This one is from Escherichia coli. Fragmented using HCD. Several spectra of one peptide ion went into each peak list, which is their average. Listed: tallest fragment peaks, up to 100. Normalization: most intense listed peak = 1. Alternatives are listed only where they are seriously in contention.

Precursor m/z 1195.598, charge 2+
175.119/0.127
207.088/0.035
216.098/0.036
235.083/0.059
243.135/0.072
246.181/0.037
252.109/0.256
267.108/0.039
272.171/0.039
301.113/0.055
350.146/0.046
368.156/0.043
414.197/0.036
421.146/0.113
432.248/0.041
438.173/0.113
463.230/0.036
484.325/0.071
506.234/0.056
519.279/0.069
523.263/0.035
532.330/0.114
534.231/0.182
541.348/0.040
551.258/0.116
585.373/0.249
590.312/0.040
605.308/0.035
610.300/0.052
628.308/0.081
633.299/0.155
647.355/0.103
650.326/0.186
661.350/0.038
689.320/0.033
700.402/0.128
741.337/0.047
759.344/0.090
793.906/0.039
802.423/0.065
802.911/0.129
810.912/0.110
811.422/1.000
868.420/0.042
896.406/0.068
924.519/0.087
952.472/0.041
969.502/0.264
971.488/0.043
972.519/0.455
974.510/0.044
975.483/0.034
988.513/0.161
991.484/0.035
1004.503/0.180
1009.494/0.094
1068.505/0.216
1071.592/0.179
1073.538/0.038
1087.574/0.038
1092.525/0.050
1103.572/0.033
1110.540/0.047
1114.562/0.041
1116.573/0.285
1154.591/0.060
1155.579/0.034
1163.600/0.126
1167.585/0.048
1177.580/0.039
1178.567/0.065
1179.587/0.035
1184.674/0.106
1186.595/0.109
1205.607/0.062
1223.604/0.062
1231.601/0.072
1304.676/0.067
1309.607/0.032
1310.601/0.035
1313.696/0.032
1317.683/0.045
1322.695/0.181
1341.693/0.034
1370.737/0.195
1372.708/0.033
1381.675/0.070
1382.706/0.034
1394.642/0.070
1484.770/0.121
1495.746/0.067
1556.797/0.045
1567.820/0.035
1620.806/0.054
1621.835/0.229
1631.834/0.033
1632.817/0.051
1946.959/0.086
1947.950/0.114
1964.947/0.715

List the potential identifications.
EHTLFMHLTLVPYM[+15.9949]AASGEVK
Probability: 99%

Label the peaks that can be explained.
y2 at 246.181, b2 at 267.108, b3-H2O at 350.146, b3 at 368.156, y4 at 432.248, b4-H2O at 463.230, y5 at 519.279, y6 at 590.312, b5-H2O at 610.300, b5 at 628.308, y7 at 661.350, b6-H2O at 741.337, b6 at 759.344, a7 at 868.420, b7 at 896.406, b8-H2O at 991.484, y10-CH4SO at 1004.503, b8 at 1009.494, y10 at 1068.505, b9-H2O at 1092.525, y11-CH4SO at 1103.572, b9 at 1110.540, p-CH4SO++ at 1163.600, y11 at 1167.585, p-H2O++ at 1186.595, b10-H2O at 1205.607, b11-H2O at 1304.676, b11 at 1322.695, y15 at 1631.834, y15 isotope at 1632.817

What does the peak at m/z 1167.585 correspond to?
The peak at m/z 1167.585 is assigned to y11, which represents the last 11 residues (VPYMAASGEVK), charge 1+.

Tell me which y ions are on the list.
y2, y4, y5, y6, y7, y10, y11 and y15.

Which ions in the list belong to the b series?
b2, b3, b5, b6, b7, b8, b9 and b11.

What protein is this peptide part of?
CTP synthase (pyrG, P0A7E5), residues 167 to 187.